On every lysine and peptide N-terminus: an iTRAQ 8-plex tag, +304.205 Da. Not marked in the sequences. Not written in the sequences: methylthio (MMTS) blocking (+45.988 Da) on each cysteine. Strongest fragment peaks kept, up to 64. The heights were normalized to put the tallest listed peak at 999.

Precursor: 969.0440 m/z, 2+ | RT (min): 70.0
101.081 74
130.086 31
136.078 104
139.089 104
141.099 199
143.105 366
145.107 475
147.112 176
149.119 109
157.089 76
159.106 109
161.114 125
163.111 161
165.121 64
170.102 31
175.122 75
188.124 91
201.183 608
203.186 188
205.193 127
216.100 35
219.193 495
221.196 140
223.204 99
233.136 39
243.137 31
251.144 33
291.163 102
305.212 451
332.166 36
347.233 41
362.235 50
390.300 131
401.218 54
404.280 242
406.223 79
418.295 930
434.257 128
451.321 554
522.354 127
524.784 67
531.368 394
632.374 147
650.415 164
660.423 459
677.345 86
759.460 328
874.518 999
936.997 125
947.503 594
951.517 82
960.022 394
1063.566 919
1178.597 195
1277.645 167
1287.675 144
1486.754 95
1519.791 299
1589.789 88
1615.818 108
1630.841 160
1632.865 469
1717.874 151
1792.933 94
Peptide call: ILEVDPSNDQAK (0.50); IIEVDPSNDQAK (0.50)
Mass alone cannot separate the I and L versions.
Labelled peaks for the first candidate:
mz,ion
305.212,cleaved tag
390.300,a1
418.295,b1
451.321,y1
522.354,y2
650.415,y3
660.423,b3
874.518,b5
1063.566,y7
1178.597,y8
1287.675,b9
1486.754,b11
1519.791,y11

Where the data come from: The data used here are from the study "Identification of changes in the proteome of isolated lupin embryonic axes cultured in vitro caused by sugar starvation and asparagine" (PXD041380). Species in the dataset: Lupinus albus and Lupinus mutabilis. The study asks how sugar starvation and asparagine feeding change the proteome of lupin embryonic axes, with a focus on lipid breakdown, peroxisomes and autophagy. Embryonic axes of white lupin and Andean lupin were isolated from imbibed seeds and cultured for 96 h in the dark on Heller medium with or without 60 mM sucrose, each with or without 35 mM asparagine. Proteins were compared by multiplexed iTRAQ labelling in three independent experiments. Sample details: material: embryonic axes; time: 96 h in vitro culture; medium: Heller medium. Digestion of the proteins employed trypsin. Tandem mass spectra were obtained on Q Exactive.